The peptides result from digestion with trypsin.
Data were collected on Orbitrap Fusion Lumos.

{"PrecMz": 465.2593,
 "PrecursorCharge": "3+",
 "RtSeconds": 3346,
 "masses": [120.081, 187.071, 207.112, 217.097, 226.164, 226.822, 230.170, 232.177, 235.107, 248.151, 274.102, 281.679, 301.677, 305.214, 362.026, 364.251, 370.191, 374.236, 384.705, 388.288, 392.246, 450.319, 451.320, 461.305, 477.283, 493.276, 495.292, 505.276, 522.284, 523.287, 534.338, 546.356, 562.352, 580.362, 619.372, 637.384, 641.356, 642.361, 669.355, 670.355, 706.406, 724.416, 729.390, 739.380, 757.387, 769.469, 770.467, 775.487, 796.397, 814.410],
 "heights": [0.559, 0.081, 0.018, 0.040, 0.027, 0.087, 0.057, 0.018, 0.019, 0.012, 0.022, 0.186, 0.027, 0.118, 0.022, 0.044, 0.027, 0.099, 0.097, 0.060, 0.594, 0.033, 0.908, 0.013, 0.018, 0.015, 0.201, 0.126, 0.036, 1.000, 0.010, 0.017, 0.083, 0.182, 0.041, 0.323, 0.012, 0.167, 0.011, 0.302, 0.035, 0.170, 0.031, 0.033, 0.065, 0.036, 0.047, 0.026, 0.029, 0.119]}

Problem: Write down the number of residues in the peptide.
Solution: Its length is 7 residues.

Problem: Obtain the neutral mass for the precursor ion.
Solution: The neutral mass is 1392.756 Da, from (m/z − 1.00728) × 3.

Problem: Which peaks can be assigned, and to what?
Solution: 451.32 y1 +K[TMTpro], 226.16 y1++, 580.36 y2 +E, 637.38 y3 +G, 724.42 y4 +S, 392.25 b1 +[TMTpro]-S, 523.29 b2 +M, 670.36 b3 +F, 757.39 b4 +S, 814.41 b5 +G, 562.35 y2-H2O, 281.68 y2-H2O++, 619.37 y3-H2O, 706.41 y4-H2O, 505.28 b2-H2O, 739.38 b4-H2O, 796.40 b5-H2O, 364.25 a1, 495.29 a2, 642.36 a3, 729.39 a4, 187.07 int GE, 207.11 int FS-CO, 217.10 int FS-H2O, 235.11 int FS, 274.10 int SGE, 120.08 imm(F), 305.21 tag ion

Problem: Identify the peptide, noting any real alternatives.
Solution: [TMTpro]-SMFSGEK[TMTpro]
Probability: 99%

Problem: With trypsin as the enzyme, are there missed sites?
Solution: Missed sites: 0.

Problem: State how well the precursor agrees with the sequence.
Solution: Calculated m/z 465.2596 implies an error of -0.5 ppm.

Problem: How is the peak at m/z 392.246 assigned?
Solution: The annotation at m/z 392.246 is b1, which stands for the first residue (S), charge 1+.

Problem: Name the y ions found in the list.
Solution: y1, y2, y3 and y4.